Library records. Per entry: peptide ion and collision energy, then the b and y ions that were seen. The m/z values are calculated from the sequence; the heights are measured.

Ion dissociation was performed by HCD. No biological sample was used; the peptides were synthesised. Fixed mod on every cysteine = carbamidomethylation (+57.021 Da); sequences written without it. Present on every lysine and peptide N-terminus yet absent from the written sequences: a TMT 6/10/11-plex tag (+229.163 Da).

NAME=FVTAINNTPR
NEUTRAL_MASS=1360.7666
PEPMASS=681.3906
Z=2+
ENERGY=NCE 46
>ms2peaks
175.119 460 "y1",
272.172 589 "y2",
373.219 90 "y3",
377.239 979 "b1",
476.307 569 "b2",
487.262 90 "y4",
493.275 20 "y9 2+",
577.355 819 "b3",
601.305 80 "y5",
648.392 999 "b4",
714.389 50 "y6",
761.476 300 "b5",
785.426 80 "y7",
875.519 180 "b6",
886.474 120 "y8",
985.543 80 "y9",
989.562 40 "b7"
END

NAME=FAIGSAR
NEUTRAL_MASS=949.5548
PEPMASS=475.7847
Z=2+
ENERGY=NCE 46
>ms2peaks
175.119 999 "y1",
246.156 70 "y2",
377.239 420 "b1",
390.210 100 "y4",
448.276 649 "b2",
503.294 100 "y5",
561.360 200 "b3",
574.331 120 "y6",
618.381 260 "b4",
705.413 70 "b5"
END

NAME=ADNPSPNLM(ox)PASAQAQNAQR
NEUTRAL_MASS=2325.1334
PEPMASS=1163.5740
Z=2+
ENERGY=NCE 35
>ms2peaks
175.119 164 "y1",
301.207 149 "b1",
303.178 30 "y2",
374.215 45 "y3",
416.234 999 "b2",
488.258 60 "y4",
530.277 626 "b3",
616.316 60 "y5",
627.330 179 "b4",
687.353 119 "y6",
714.362 447 "b5",
815.412 89 "y7",
886.449 89 "y8",
925.458 164 "b7",
973.481 104 "y9",
1038.542 239 "b8",
1044.518 30 "y10",
1141.571 641 "y11",
1185.577 89 "b9",
1288.606 45 "y12",
1612.786 60 "y15",
1699.818 30 "y16",
1796.871 45 "y17",
1910.914 30 "y18"
END

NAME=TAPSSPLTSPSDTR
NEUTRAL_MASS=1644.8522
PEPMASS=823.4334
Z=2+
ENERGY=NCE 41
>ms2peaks
175.119 170 "y1",
276.167 999 "y2",
331.218 410 "b1",
391.194 20 "y3",
402.255 280 "b2",
499.308 10 "b3",
575.278 70 "y5",
586.340 70 "b4",
662.310 50 "y6",
673.372 150 "b5",
763.358 40 "y7",
876.442 10 "y8",
883.509 40 "b7",
973.495 70 "y9",
984.556 20 "b8",
1060.527 20 "y10",
1071.588 10 "b9",
1147.559 20 "y11",
1244.612 90 "y12",
1315.649 30 "y13"
END

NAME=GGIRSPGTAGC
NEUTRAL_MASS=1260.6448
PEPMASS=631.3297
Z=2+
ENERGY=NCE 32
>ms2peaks
179.048 889 "y1",
236.070 869 "y2",
287.192 170 "b1",
307.107 410 "y3",
350.719 160 "b5 2+",
427.756 180 "b7 2+",
457.297 170 "b3",
478.280 280 "b8 2+",
513.798 669 "b9 2+",
542.309 999 "b10 2+",
562.229 909 "y6",
649.261 330 "y7",
700.430 250 "b5"
END

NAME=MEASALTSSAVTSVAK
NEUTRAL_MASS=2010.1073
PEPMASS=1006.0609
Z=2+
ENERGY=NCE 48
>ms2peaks
361.211 559 "b1",
376.276 370 "y1",
447.313 290 "y2",
490.253 999 "b2",
546.381 80 "y3",
561.290 480 "b3",
633.413 90 "y4",
648.322 829 "b4",
719.360 719 "b5",
734.461 80 "y5",
832.444 280 "b6",
933.491 100 "b7",
1020.523 30 "b8",
1107.555 30 "b9",
1178.592 30 "b10"
END

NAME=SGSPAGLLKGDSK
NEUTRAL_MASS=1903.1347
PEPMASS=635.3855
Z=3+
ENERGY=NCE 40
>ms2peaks
317.202 240 "b1",
374.224 190 "b2",
376.276 350 "y1",
461.256 559 "b3",
463.308 999 "y2",
496.811 160 "y5 2+",
553.353 120 "y6 2+",
578.335 120 "y3",
609.895 50 "y7 2+",
629.346 190 "b5",
638.405 120 "y8 2+",
663.911 40 "b10 2+",
673.924 50 "y9 2+",
686.367 390 "b6",
721.424 450 "b11 2+",
722.450 470 "y10 2+",
764.940 40 "b12 2+",
765.966 80 "y11 2+",
794.477 110 "y12 2+",
799.451 350 "b7",
912.535 170 "b8",
992.614 140 "y5",
1105.698 70 "y6",
1218.782 20 "y7",
1275.804 30 "y8",
1346.841 30 "y9",
1443.894 20 "y10"
END

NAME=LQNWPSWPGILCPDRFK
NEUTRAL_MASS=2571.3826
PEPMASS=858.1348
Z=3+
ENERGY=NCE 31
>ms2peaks
340.226 666 "y3 2+",
343.254 333 "b1",
471.313 333 "b2",
585.356 333 "b3",
716.403 666 "y10 2+",
771.435 999 "b4",
901.485 999 "y13 2+",
1141.599 333 "b7",
1431.798 333 "y10"
END

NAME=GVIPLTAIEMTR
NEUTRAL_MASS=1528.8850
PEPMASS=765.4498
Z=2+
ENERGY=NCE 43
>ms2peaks
175.119 300 "y1",
276.167 50 "y2",
287.192 579 "b1",
386.260 999 "b2",
407.207 210 "y3",
499.344 639 "b3",
536.250 40 "y4",
596.397 20 "b4",
649.334 20 "y5",
709.481 90 "b5",
720.371 40 "y6",
810.529 60 "b6",
821.419 50 "y7",
881.566 80 "b7",
934.503 20 "y8",
994.650 10 "b8",
1031.555 220 "y9",
1123.692 20 "b9",
1144.639 40 "y10",
1243.708 10 "y11",
1355.781 30 "b11"
END